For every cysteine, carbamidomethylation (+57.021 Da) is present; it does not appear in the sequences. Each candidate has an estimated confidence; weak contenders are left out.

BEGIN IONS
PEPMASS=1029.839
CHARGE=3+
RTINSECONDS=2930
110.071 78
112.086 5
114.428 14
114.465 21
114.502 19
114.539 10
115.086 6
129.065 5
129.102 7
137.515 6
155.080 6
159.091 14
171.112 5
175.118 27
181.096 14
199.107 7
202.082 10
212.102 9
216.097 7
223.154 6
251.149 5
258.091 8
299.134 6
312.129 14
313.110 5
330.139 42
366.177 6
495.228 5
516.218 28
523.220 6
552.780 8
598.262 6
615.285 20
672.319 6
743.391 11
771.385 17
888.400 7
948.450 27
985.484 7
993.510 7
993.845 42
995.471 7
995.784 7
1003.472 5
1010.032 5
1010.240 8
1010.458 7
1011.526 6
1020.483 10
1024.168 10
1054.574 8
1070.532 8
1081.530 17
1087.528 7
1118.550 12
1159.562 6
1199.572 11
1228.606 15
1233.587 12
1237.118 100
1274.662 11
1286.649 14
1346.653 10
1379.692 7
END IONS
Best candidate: unidentified

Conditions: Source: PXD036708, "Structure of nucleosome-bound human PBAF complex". The sample was prepared from Homo sapiens. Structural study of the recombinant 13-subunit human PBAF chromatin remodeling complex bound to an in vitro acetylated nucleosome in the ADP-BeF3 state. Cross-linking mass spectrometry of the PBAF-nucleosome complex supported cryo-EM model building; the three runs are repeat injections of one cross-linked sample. Experimental condition: strain: Expi293F; material: purified recombinant PBAF complex bound to acetylated nucleosome; treatment: DSS cross-linking with ADP-BeF3. The digestion used trypsin. Mass spectrometer: Q Exactive. Fragmentation method: HCD.